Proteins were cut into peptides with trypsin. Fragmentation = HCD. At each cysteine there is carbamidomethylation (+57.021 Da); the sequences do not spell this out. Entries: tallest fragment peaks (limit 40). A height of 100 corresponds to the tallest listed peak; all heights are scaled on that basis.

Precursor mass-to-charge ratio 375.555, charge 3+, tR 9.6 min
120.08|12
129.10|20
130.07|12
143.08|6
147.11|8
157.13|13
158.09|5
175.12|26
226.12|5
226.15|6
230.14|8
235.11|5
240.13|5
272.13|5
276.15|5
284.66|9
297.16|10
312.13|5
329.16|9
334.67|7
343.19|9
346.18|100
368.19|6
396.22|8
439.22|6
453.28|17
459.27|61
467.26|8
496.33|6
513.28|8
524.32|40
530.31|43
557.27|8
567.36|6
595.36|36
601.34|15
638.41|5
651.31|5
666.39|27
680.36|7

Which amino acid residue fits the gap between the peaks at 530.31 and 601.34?
gap=71.03; residue=alanine (A); residue mass=71.04

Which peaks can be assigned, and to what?
143.08: int AA
158.09: y1-NH3+
175.12: y1+
226.12: int GPA
230.14: y4++
240.13: int PAA
272.13: y2-NH3+
297.16: int GPAA
329.16: y3-NH3+
346.18: y3+
453.28: b5+
459.27: y4+
467.26: b11-NH3++
513.28: y5-NH3+
524.32: b6+
530.31: y5+
567.36: a7+
595.36: b7+
601.34: y6+
666.39: b8+

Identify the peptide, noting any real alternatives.
KVGPAAAAIGNR - almost certain